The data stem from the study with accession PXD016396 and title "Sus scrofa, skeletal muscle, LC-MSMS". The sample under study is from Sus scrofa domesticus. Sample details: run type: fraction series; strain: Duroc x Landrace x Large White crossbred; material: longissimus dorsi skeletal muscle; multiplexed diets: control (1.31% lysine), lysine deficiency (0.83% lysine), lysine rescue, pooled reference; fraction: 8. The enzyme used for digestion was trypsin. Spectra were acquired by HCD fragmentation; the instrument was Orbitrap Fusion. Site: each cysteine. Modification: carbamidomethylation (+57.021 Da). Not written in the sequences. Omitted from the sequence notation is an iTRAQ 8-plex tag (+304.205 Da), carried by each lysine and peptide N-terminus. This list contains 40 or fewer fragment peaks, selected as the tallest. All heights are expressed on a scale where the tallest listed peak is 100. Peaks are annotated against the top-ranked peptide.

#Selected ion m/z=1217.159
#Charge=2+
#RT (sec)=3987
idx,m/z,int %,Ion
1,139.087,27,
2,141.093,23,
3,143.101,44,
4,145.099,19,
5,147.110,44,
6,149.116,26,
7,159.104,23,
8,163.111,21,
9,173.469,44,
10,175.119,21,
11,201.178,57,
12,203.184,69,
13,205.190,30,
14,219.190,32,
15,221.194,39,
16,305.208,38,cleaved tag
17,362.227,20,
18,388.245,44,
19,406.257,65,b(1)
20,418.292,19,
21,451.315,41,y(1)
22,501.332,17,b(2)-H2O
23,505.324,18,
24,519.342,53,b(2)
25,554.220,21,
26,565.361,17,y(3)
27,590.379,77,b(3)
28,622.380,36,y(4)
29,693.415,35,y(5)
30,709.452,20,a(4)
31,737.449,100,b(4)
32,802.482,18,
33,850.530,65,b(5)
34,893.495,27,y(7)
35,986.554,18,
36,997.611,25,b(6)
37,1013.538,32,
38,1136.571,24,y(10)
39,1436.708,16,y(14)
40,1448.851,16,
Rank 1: TLAFLFTGAAGADAEAGGGK
Match confidence: 99%
PTMs: only the fixed ones
Calculated mass: 2432.3161 Da
Share of listed intensity explained: 48%
Bond coverage: 12 of 19
Precursor neutral mass: 2432.303 Da
Order taken from the database: T7-A10, G11-D13, A14-E15